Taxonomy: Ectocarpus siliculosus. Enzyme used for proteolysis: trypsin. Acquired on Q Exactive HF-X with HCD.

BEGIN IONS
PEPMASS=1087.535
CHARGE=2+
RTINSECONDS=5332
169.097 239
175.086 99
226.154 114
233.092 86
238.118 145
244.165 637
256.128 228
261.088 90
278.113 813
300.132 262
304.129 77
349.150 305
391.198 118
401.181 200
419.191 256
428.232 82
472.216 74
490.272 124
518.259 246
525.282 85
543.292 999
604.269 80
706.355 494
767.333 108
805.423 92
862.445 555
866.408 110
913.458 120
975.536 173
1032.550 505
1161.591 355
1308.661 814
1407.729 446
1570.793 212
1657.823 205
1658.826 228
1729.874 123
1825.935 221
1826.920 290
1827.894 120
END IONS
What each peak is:
* 244.165 = y2+
* 543.292 = y4+
* 706.355 = y5+
* 805.423 = y6+
* 862.445 = y7+
* 975.536 = y8+
* 1032.550 = y9+
* 1161.591 = y10+
* 1308.661 = y11+
* 1407.729 = y12+
* 1570.793 = y13+
* 1657.823 = y14+
* 913.458 = y16++
* 278.113 = b2+
* 349.150 = b3+
* 604.269 = b6+
* 767.333 = b7+
* 866.408 = b8+
* 226.154 = y2-H2O+
* 525.282 = y4-H2O+
* 261.088 = b2-NH3+
* 169.097 = int. AP
* 238.118 = int. PAS-H2O
* 256.128 = int. PAS
* 300.132 = int. PW[Oxidation]
* 419.191 = int. PASY
* 518.259 = int. PASYV
* 1658.826 = y14+ isotope
What it could be:
1) YNAPASYVFEGIGVYPW[Oxidation]PK, about even
2) YNAPASYVFEGIGVYP[Oxidation]WPK, less likely
The peaks do not settle the modification site.
Precursor neutral mass: 2173.055 Da